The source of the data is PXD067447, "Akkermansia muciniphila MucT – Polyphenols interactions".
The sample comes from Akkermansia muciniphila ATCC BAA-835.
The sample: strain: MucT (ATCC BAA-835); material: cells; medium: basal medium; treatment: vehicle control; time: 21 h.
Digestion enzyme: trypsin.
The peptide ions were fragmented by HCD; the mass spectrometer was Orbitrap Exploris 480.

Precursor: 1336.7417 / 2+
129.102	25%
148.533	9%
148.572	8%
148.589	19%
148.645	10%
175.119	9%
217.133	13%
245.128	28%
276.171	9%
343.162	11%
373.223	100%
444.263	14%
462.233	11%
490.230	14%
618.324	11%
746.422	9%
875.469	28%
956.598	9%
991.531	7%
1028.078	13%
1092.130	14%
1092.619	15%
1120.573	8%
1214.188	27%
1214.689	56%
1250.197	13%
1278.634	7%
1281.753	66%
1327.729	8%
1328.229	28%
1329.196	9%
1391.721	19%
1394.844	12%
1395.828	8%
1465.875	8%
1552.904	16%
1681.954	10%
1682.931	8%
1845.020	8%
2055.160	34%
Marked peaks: 373.223 is PFK internal; 1281.753 is y11; 1214.689 is y21 2+ M+1; 2055.160 is y18; 1328.229 is precursor-NH3 2+; 245.128 is PF internal; 1214.188 is y21 2+; 1391.721 is b13; 1552.904 is y14; 490.230 is b5; 1092.130 is y19 2+; 444.263 is APFK internal; 217.133 is PF-CO internal; 1028.078 is y18 2+; 1394.844 is y12; 343.162 is b4; 462.233 is a5; 618.324 is b6; 1681.954 is y15; 746.422 is PFKPLY internal; 276.171 is FK internal; 956.598 is y8; 175.119 is y1; 1845.020 is y16; 1327.729 is precursor-H2O 2+; 1465.875 is y13; 1120.573 is b10; 991.531 is b9; 1278.634 is b12
Proposed peptide: SSAPFKPLYESALPVEEKLNIIAR
Chance of being right: 99%
Modifications: none; Formula: C123H198N30O36; Calculated mass: 2671.4585 Da; Precursor error: +3.9 ppm; Intensity explained: 79%; Bond coverage: 12 of 23; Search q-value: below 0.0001